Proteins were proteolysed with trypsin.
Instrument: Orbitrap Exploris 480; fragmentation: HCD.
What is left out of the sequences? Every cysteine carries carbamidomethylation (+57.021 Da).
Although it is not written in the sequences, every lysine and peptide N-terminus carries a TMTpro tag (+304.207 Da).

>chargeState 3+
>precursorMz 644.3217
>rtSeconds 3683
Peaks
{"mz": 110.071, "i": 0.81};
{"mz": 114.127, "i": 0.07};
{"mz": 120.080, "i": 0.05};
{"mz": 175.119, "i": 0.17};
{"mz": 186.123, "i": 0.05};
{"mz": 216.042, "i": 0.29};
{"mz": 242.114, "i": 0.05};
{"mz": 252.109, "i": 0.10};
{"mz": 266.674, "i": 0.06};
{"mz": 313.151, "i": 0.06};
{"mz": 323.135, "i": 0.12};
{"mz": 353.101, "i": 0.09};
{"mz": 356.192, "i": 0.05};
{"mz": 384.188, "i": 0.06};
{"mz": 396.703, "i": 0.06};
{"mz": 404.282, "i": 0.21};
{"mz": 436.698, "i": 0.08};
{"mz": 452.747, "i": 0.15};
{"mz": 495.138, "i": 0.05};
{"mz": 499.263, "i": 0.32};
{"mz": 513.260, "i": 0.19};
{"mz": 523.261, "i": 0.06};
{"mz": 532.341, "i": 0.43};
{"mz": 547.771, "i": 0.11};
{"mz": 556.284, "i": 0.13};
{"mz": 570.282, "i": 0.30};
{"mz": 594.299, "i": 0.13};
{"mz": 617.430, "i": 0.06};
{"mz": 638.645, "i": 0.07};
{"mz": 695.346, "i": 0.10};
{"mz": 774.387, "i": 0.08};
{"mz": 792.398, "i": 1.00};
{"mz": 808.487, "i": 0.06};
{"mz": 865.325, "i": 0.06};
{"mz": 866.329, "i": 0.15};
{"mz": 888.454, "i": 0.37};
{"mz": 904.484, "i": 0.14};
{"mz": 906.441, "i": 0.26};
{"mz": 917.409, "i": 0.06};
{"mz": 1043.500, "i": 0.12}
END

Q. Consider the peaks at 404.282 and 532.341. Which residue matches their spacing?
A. The difference is 128.059, which corresponds to glutamine (Q), residue mass 128.059.

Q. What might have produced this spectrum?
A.
- VQIY[Phospho]HNPTANSFR 99%

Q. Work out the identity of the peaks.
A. 110.071 imm. H, 120.080 imm. F, 175.119 y1, 216.042 imm. Y(ph), 252.109 internal HN, 313.151 internal NPT, 384.188 internal NPTA, 396.703 y7^2+, 404.282 b1, 495.138 internal Y[Phospho]HN, 513.260 b5^2+, 523.261 y4, 532.341 b2, 570.282 b6^2+, 594.299 y5, 617.430 a3, 638.645 parent-NH3^3+, 695.346 y6, 774.387 y7-H2O, 792.398 y7, 888.454 b4, 906.441 y8, 1043.500 y9

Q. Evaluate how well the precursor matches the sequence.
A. Calc. m/z 644.3214, error +0.5 ppm.

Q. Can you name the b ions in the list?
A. b1, b2, b4, b5 and b6.